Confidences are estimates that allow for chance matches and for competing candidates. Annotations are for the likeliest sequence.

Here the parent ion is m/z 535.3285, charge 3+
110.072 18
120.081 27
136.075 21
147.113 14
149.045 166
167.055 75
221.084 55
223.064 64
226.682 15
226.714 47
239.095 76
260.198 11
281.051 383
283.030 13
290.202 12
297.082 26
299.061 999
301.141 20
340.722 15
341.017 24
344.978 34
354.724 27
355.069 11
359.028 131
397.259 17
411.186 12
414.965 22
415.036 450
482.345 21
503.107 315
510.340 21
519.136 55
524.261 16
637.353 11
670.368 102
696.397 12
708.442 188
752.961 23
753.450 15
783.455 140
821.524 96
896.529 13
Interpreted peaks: {"imm(H)": 110.072, "y(1)": 147.113, "y(2)": 260.198, "b(5)++": 290.202, "b(6)++": 354.724, "y(3)": 397.259, "b(4)": 482.345, "y(4)": 510.340, "y(5)": 670.368, "b(6)": 708.442, "y(12)++": 752.961, "y(6)": 783.455, "b(7)": 821.524, "y(7)": 896.529}
First choice: VLRLPEILC(cam)IHLK
Confidence: confident
Chemical formula: C74H130N20O17S | Monoisotopic mass: 1602.9644 Da | Explained intensity: 18% | Cleavages seen: 10 of 12 | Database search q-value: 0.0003 | Taxon: Homo sapiens | Observed mass: 1602.964 Da | Order not fixed by the main ion series: L2-L4

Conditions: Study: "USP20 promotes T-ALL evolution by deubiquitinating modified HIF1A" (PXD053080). The sample derives from Homo sapiens. Conditions of this sample: material: cell lysate immunoprecipitate; genotype: USP20-Flag overexpression; treatment: anti-Flag (USP20-Flag) pull-down. The enzyme used for digestion was trypsin. These spectra were measured on Orbitrap Exploris 480. The software merged each recognised isotope cluster into one peak at charge 1.